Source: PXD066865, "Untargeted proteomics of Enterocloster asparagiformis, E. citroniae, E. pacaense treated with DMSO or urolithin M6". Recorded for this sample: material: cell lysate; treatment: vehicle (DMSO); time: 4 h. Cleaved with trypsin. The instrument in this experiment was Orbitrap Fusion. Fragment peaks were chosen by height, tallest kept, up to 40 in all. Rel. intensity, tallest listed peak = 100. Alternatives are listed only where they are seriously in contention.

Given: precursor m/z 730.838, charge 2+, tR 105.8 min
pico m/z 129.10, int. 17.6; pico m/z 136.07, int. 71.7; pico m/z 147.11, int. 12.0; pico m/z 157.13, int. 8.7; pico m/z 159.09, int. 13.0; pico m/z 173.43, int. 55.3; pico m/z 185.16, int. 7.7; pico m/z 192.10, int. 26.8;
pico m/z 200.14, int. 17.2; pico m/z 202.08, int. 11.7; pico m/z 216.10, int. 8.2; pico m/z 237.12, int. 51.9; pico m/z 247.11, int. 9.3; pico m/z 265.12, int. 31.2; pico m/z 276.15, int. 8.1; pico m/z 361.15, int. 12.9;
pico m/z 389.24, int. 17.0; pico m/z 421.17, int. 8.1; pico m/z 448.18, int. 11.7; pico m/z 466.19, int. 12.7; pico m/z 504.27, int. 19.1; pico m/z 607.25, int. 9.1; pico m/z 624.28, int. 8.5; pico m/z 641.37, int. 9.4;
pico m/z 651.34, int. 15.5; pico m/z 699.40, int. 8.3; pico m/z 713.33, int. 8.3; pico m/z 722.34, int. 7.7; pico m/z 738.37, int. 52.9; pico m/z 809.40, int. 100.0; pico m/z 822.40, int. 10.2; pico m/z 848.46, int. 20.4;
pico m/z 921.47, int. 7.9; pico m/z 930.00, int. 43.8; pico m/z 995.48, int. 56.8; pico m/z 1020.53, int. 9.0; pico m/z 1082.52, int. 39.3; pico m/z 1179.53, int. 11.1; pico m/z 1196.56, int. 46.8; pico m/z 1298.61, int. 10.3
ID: YTNSWASFDLEK, probability 0.99
Modifications: none | Theoretical neutral mass: 1459.6620 Da | Share of listed intensity explained: 70% | Cleavages seen: 10 of 11 | Measured neutral mass: 1459.661 Da
Peak annotations: y1+ +K (147.11); y2+ +E (276.15); y3+ +L (389.24); y4+ +D (504.27); y5+ +F (651.34); y6+ +S (738.37); y7+ +A (809.40); y8+ +W (995.48); y9+ +S (1082.52); y10+ +N (1196.56); b2+ +YT (265.12); b4+ +NS (466.19); y1-H2O+ (129.10); y10-NH3+ (1179.53); b2-H2O+ (247.11); b3-H2O+ (361.15); b4-H2O+ (448.18); a2+ (237.12); internal NS (202.08); internal TN (216.10); internal ASFD (421.17); immonium Y (136.07); immonium W (159.09)